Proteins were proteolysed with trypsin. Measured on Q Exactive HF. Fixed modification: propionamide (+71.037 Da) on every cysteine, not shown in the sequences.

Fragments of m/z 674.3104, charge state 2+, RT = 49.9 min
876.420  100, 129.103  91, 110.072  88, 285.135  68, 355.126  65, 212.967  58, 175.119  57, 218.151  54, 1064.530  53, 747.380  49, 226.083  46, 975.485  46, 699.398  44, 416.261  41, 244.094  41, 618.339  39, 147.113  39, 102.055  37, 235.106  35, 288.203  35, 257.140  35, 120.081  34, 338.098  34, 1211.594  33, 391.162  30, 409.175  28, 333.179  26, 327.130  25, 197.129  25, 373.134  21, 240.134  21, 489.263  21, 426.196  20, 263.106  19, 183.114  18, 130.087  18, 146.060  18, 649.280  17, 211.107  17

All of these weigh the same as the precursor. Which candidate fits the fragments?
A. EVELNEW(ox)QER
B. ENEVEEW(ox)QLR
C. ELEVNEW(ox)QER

ENEVEEW(ox)QLR, candidate B. b and y ions matched: 1 for A, 9 for B and 1 for C.

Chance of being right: 90%
Peak labels: 876.42 -> y6, 355.13 -> b3-H2O, 175.12 -> y1, 747.38 -> y5, 226.08 -> b2-H2O, 975.49 -> y7, 416.26 -> y3, 244.09 -> b2, 618.34 -> y4, 102.06 -> a1, 288.20 -> y2, 373.13 -> b3